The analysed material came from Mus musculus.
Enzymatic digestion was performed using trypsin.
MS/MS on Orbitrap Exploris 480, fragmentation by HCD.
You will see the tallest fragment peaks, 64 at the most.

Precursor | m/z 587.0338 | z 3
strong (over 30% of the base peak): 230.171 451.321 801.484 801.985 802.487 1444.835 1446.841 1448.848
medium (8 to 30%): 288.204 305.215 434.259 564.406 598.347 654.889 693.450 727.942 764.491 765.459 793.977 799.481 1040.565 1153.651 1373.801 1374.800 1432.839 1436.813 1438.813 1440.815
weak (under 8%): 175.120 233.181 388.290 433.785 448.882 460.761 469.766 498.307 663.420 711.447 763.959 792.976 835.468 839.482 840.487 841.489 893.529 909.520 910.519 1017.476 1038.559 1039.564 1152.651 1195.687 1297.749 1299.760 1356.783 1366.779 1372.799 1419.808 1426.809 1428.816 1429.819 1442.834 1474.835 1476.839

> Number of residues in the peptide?
It has 7 residues.

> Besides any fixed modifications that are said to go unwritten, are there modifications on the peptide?
Yes, it is modified: a TMTpro tag on the N-terminus, a TMTpro tag on K2 and a TMTpro tag on K7.

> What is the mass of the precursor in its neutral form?
That works out to 1758.080 Da: (m/z − 1.00728) × 3.

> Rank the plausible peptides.
(+304.21)-EK(+304.21)EAELK(+304.21)
Confidence: confident

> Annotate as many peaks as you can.
451.321 → y1
564.406 → y2
693.450 → y3
764.491 → y4
893.529 → y5
663.420 → y6++
434.259 → b1
433.785 → b2++
498.307 → b3++
1195.687 → b5
598.347 → b5++
654.889 → b6++
305.215 → whole tag

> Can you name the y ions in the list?
y1, y2, y3, y4, y5 and y6.

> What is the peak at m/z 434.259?
Assignment for m/z 434.259: b1, i.e. the first residue (E), charge 1+.